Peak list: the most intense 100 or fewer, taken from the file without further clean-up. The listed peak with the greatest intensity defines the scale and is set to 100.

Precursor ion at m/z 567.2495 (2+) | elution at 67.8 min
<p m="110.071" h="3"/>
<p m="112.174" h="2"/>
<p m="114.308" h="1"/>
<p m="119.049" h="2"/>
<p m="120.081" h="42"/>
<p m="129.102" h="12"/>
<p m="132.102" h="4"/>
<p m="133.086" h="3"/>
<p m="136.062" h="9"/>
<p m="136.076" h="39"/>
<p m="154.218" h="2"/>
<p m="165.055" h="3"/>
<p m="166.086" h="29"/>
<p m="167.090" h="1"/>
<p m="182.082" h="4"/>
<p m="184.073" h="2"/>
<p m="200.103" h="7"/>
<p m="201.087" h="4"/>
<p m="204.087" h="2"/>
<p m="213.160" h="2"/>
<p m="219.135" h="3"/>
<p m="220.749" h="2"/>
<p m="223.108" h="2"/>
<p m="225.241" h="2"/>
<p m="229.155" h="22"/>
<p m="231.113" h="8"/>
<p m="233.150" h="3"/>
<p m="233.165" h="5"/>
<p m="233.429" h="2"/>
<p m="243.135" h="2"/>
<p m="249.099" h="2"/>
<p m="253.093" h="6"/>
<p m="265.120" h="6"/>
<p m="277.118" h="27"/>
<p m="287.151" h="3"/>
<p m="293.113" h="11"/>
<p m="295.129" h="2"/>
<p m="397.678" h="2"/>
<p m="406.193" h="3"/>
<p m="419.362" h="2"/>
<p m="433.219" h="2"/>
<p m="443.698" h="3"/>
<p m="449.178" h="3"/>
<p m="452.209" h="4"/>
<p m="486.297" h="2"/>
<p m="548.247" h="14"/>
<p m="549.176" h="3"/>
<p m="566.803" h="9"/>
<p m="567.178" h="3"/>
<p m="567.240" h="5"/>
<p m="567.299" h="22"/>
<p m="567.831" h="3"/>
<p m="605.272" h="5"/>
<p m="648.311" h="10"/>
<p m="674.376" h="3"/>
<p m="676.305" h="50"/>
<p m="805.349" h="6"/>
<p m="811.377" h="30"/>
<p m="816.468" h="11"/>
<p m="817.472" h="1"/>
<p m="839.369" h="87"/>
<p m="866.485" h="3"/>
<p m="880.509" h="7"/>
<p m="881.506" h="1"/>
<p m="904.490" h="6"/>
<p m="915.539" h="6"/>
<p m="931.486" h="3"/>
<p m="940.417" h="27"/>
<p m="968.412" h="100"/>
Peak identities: [(166.086, "y1 +F"), (295.129, "y2 +E"), (433.219, "b3 +FRE"), (548.247, "b4 +D"), (605.272, "b5 +G"), (676.305, "b6 +A"), (839.369, "b7 +Y"), (968.412, "b8 +E"), (277.118, "y2-H2O"), (287.151, "b2-NH3"), (648.311, "a6"), (811.377, "a7"), (940.417, "a8"), (265.120, "internal YE-CO"), (293.113, "internal YE"), (120.081, "Imm-F"), (136.076, "Imm-Y"), (167.090, "y1 isotope")]
Peptide call: FREDGAYEF [99%]
Molecular formula: C52H68N12O17
Calculated monoisotopic mass: 1132.4825 Da
Precursor error: +1.7 ppm
Matched intensity: 68%
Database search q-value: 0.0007
Protein match: NEDD4-binding protein 2-like 1 (N4BP2L1, Q5TBK1)
Location: 79-87
Species: Homo sapiens
Observed mass: 1132.484 Da
Order taken from the database: F1-E3

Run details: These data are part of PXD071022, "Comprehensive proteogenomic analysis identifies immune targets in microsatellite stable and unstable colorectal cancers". Organism(s): Homo sapiens. Sample details: material: primary tumor tissue (colon); clinical group: colorectal adenocarcinoma; extract: HLA class I peptides (W6/32 immunoprecipitation). No digest: the peptides were measured without adding a protease. The peptides were measured on Orbitrap Ascend.